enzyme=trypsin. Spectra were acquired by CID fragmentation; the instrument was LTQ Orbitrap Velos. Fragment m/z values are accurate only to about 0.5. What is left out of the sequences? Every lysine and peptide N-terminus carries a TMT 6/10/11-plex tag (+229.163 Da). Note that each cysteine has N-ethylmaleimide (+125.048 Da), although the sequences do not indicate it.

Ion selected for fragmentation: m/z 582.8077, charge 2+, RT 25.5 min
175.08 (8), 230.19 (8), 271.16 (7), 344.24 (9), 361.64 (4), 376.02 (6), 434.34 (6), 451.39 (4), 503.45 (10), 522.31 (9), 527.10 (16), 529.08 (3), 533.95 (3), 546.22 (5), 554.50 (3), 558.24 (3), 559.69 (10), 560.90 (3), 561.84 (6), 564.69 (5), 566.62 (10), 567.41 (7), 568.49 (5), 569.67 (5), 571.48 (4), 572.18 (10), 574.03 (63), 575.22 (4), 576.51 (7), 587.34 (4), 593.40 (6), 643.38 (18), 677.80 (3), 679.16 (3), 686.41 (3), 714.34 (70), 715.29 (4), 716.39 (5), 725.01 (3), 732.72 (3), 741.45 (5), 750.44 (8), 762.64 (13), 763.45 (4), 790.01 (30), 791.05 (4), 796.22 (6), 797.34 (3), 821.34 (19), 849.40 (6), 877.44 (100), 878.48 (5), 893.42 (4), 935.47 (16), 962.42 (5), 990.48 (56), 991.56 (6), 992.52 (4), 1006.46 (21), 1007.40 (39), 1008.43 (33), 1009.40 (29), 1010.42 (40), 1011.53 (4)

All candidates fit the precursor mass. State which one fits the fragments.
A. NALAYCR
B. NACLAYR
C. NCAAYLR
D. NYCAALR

NCAAYLR, choice C. Matched ions (b and y): 8 for A, 8 for B, 11 for C and 5 for D.

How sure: 0.99
Labelled peaks: y1 = 175.08, y3 = 451.39, y4 = 522.31, y5 = 593.40, y6 = 821.34, b1 = 344.24, b2 = 572.18, b3 = 643.38, b4 = 714.34, b5 = 877.44, b6 = 990.48, y2-NH3 = 271.16, y3-NH3 = 434.34, a5 = 849.40, p-H2O 2+ = 574.03, b4 M+1 = 715.29, b5 M+1 = 878.48, b6 M+1 = 991.56